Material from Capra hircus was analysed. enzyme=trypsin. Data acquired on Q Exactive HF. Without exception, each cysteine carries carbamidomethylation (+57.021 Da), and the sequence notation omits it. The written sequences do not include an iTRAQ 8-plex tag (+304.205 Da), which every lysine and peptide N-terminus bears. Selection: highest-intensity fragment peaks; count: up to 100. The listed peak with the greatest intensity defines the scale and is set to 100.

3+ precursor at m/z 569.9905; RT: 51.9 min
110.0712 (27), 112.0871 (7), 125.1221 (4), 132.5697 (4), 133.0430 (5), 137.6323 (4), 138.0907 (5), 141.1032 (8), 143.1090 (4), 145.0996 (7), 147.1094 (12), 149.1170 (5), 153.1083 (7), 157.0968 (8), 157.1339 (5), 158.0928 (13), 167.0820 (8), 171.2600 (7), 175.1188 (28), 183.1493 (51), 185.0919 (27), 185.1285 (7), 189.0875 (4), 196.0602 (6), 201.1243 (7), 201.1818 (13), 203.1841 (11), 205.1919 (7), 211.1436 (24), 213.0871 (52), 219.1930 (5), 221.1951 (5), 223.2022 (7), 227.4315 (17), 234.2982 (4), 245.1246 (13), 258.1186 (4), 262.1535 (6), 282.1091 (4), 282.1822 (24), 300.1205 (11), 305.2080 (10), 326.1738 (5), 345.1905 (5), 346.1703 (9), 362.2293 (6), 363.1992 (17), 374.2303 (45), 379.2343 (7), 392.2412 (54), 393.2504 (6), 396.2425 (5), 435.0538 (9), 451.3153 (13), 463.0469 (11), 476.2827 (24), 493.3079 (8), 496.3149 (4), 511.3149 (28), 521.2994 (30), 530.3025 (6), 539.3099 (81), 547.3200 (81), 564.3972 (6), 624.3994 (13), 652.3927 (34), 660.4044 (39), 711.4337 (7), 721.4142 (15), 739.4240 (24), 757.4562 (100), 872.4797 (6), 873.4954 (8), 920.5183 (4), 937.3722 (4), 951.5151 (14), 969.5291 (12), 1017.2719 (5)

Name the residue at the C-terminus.
Arginine, written R.

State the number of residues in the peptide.
The peptide has 13 residues.

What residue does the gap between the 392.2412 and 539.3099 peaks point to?
gap=147.0687; residue=phenylalanine (F); residue mass=147.0684

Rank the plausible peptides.
SFLSPDPLALTSR
Reliability: 99%

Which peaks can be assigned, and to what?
{"y1+": 175.1188, "y2+": 262.1535, "y3+": 363.1992, "y4+": 476.2827, "y5+": 547.3200, "y6+": 660.4044, "y7+": 757.4562, "y7++": 379.2343, "y8+": 872.4797, "y9+": 969.5291, "b1+": 392.2412, "b2+": 539.3099, "b3+": 652.3927, "b4+": 739.4240, "b6+": 951.5151, "y1-NH3+": 158.0928, "y2-NH3+": 245.1246, "y3-H2O+": 345.1905, "y3-NH3+": 346.1703, "y5-NH3+": 530.3025, "b2-H2O+": 521.2994, "b4-H2O+": 721.4142, "a2+": 511.3149, "a3+": 624.3994, "a4+": 711.4337, "SP-CO internal": 157.0968, "LA-CO internal": 157.1339, "SP-H2O internal": 167.0820, "PL-CO internal": 183.1493, "SP internal": 185.0919, "LA internal": 185.1285, "TS internal": 189.0875, "LS internal": 201.1243, "PL internal": 211.1436, "PD internal": 213.0871, "SPD-H2O internal": 282.1091, "PLA internal": 282.1822, "SPD internal": 300.1205, "DPL internal": 326.1738, "PLALT internal": 496.3149, "imm(R-NH3)": 112.0871}